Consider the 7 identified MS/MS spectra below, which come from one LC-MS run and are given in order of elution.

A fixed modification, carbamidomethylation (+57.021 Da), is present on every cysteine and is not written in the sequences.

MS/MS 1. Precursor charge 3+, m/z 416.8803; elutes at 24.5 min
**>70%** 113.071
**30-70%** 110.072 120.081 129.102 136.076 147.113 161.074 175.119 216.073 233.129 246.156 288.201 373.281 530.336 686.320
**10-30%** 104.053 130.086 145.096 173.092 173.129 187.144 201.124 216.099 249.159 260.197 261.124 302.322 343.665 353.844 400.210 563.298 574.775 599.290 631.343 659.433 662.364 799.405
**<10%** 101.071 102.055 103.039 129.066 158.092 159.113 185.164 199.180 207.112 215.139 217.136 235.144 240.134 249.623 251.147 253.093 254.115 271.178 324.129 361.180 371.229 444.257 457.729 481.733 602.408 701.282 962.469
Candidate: VYADHVSMIGR selected as M+1 [85%]
Modifications: none; Bond coverage: 6 of 10; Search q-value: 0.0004
Assigned peaks:
104.053	imm. M
110.072	imm. H
136.076	imm. Y
158.092	y1-NH3
175.119	y1
235.144	a2
324.129	internal ADH
400.210	y7^2
457.729	y8^2
563.298	y5
574.775	y10^2
662.364	y6

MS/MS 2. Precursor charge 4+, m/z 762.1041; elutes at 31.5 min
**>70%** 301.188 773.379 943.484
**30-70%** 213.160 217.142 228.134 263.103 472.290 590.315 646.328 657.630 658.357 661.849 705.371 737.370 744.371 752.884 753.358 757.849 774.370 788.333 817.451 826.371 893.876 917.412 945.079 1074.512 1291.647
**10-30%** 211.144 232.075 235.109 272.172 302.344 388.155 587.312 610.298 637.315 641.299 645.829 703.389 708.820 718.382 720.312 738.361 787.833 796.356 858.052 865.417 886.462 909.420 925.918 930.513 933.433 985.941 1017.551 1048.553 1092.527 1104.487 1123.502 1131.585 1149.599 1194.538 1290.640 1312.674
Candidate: LVMEHVQGNDAAQHSSEHMGIDADSLPR selected as M+1 [99%]
Modifications: none; Bond coverage: 17 of 27; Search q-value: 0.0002
Assigned peaks:
211.144	internal LP
213.160	b2
228.134	y4-NH3^2
272.172	y2
472.290	y4
587.312	y5
610.298	b5
641.299	y18^3
657.630	b18^3
658.357	y6
708.820	y26^4
720.312	b20^3
757.849	y14^2
773.379	y7
796.356	b22^3
826.371	y15^2
858.052	y24^3
886.462	y8
917.412	b17^2
925.918	y17^2
943.484	y9
985.941	b18^2
1074.512	y10
1104.487	y21^2

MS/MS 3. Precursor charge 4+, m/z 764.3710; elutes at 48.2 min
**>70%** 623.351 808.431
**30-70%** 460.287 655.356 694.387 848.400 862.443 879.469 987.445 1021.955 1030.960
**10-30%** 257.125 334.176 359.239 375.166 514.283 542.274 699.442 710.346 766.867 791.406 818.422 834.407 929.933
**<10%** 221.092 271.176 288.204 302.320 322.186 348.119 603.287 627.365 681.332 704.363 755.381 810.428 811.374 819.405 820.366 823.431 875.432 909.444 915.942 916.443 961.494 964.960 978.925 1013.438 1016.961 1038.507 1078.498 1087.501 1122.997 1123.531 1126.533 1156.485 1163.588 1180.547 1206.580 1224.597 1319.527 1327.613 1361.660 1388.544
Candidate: GYLAHIYGYSVHGNYYDSIANAYTALR selected as M+2 [99%]
Modifications: none; Bond coverage: 20 of 26; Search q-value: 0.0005
Assigned peaks:
221.092	b2
257.125	internal ANA
271.176	y2-NH3
288.204	y2
322.186	internal LAH
334.176	b3
359.239	y3
460.287	y4
542.274	b5
623.351	y5
627.365	a6
655.356	b6
681.332	b12^2
694.387	y6
766.867	b14^2
791.406	y7-NH3
808.431	y7
818.422	b7
848.400	b15^2
862.443	y8-NH3
879.469	y8
929.933	b16^2
978.925	b17-NH3^2
987.445	b17^2
1021.955	b18-H2O^2
1030.960	b18^2
1038.507	b9
1078.498	b19-H2O^2
1087.501	b19^2
1224.597	b11
1361.660	b12

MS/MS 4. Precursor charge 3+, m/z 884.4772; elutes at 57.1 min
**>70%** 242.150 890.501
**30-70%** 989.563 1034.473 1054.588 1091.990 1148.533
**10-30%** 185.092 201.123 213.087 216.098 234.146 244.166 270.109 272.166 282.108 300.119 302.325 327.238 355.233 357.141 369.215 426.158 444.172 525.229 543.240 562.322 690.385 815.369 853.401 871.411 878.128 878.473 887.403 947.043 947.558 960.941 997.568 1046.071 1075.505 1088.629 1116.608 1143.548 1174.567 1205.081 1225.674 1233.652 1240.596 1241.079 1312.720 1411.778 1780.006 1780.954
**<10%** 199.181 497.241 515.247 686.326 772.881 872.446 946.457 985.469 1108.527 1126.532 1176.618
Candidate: SPDGSVNTLPSAIVSHVVSLQSQLSK selected as M+1 [99%]
Modifications: none; Bond coverage: 18 of 25; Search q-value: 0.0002
Assigned peaks:
185.092	b2
201.123	internal SL
213.087	internal PD
216.098	internal NT
234.146	y2
242.150	internal LQ
270.109	internal PDG
282.108	b3-H2O
300.119	b3
357.141	b4
369.215	internal LPSA
426.158	b5-H2O
444.172	b5
515.247	a6
525.229	b6-H2O
543.240	b6
562.322	y5
690.385	y6
772.881	b16-H2O^2
853.401	b9-H2O
871.411	b9
872.446	b18-NH3^2
878.128	parent-H2O^3
878.473	parent-NH3^3
890.501	y8
947.043	y18^2
989.563	y9
997.568	y19^2
1046.071	y20-NH3^2
1054.588	y20^2
1088.629	y10
1108.527	b12-H2O
1126.532	b12
1225.674	y11
1233.652	y24^2
1312.720	y12
1411.778	y13
1780.006	y17

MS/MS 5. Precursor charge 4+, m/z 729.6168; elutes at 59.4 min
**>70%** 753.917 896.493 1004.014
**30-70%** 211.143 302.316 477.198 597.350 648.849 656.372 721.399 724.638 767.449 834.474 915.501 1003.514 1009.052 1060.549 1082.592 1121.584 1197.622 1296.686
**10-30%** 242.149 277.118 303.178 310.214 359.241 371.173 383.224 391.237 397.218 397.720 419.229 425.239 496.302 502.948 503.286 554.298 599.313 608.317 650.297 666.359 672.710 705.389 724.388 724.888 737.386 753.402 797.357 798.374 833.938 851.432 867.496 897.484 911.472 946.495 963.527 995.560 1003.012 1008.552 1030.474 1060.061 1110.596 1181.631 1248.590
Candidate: YKVYPTYDFACPIVDSVEGITHALR selected as M+1 [99%]
Modifications: only the fixed ones; Bond coverage: 15 of 24; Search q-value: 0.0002
Assigned peaks:
310.214	internal PIV
359.241	y3
371.173	internal CPI
391.237	b3
425.239	internal PIVD
477.198	internal PTYD
496.302	y4
502.948	y14^3
503.286	y14^3 isotope
554.298	b4
597.350	y5
599.313	y11^2
648.849	y12^2
705.389	y13^2
753.917	y14^2
767.449	y7
833.938	y15^2
896.493	y8
995.560	y9
1030.474	b8
1082.592	y10
1197.622	y11
1248.590	b10
1296.686	y12

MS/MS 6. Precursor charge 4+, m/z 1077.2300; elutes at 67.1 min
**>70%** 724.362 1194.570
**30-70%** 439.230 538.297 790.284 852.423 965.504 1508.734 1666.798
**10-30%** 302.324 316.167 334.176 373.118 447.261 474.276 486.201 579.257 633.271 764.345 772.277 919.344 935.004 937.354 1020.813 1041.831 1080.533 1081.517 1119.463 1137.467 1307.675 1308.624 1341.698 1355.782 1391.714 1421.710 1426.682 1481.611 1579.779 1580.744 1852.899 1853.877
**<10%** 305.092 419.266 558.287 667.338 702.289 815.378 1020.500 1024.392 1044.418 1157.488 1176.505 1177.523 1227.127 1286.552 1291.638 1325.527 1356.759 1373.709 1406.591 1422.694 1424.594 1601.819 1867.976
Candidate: GSCPCDIFSIGMVGYAMMTNSTAWSASNINDLQGEVYTR selected as M+2 [95%]
Modifications: only the fixed ones; Bond coverage: 22 of 38; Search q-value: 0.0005
Assigned peaks:
305.092	b3
334.176	y5^2
373.118	internal PCD
439.230	y3
486.201	internal PCDI
538.297	y4
633.271	internal PCDIF
667.338	y5
724.362	y6
772.277	b7-H2O
790.284	b7
852.423	y7
919.344	b8-H2O
937.354	b8
965.504	y8
1024.392	b9
1080.533	y9
1119.463	b10-H2O
1137.467	b10
1176.505	b11-H2O
1194.570	y10
1286.552	y23-NH3^2
1307.675	y11
1325.527	b12
1406.591	b13-H2O
1421.710	y12
1424.594	b13
1481.611	b14
1508.734	y13
1579.779	y14
1666.798	y15
1852.899	y16

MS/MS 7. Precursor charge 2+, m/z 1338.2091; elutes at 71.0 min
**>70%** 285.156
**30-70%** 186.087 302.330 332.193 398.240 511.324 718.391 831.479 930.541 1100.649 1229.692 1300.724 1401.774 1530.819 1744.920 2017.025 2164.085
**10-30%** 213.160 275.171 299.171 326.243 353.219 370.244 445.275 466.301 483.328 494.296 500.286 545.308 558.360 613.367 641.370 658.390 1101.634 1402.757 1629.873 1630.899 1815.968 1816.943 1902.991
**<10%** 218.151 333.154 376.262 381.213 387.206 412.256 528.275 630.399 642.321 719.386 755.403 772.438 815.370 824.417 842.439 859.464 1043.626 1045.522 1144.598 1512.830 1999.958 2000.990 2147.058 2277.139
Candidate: GQVLLFNSADVETAEGIVLCLLGGAK selected as M+1 [99%]
Modifications: only the fixed ones; Bond coverage: 23 of 25; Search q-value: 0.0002
Assigned peaks:
186.087	b2
213.160	internal VL
218.151	y2
275.171	y3
285.156	b3
299.171	internal LGGA
326.243	internal VLL
332.193	y4
370.244	a4
381.213	b4-NH3
387.206	internal LCL
398.240	b4
445.275	y5
483.328	a5
494.296	b5-NH3
500.286	internal LCLL
511.324	b5
558.360	y6
630.399	a6
641.370	b6-NH3
658.390	b6
718.391	y7
755.403	b7-NH3
772.438	b7
831.479	y8
842.439	b8-NH3
859.464	b8
930.541	y9
1043.626	y10
1045.522	b10
1100.649	y11
1144.598	b11
1229.692	y12
1300.724	y13
1401.774	y14
1530.819	y15
1629.873	y16
1744.920	y17
1815.968	y18
1902.991	y19
2017.025	y20
2147.058	y21-NH3
2164.085	y21

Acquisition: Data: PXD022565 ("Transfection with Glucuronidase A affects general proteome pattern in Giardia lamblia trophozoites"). Species sampled: Giardia duodenalis assemblage B. Sample conditions: strain: WBC6; material: trophozoites; genotype: wild type (untransfected); medium: modified TYI-S-33. Protease: trypsin. Note that the data were acquired on Q Exactive HF with HCD fragmentation.